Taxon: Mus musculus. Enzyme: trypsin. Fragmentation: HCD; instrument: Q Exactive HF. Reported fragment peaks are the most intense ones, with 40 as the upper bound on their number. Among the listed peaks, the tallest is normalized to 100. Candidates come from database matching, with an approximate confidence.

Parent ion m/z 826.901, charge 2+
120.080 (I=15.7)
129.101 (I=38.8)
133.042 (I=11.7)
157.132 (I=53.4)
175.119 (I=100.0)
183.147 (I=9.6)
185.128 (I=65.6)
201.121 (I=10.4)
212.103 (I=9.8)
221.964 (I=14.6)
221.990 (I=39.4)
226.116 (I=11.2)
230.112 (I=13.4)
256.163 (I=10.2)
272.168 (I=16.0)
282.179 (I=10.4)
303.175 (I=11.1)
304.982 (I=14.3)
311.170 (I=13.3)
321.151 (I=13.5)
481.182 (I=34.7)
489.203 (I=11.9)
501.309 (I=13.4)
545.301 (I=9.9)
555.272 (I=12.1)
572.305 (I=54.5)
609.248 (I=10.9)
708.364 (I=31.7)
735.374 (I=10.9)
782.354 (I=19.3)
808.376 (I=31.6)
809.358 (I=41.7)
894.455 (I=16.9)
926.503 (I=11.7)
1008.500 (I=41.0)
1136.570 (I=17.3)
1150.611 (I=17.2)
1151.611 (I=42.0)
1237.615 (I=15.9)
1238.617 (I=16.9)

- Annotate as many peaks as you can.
  175.119 y1 +R | 303.175 y2 +Q | 545.301 y4 +EI | 708.364 y5 +Y | 894.455 y7 +SV | 1008.500 y8 +N | 1136.570 y9 +Q | 1237.615 y10 +T | 185.128 b2 +AL | 256.163 b3 +A | 157.132 a2 | 133.042 imm C(cam) | 1238.617 y10+i

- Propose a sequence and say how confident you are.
    ALAC(+57.02)TQNSVYEIQR (almost certain)

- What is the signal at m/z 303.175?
  The peak at m/z 303.175 is the ion y2, which here means the last 2 residues (QR), charge 1+.

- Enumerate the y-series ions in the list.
  y1, y2, y4, y5, y7, y8, y9 and y10.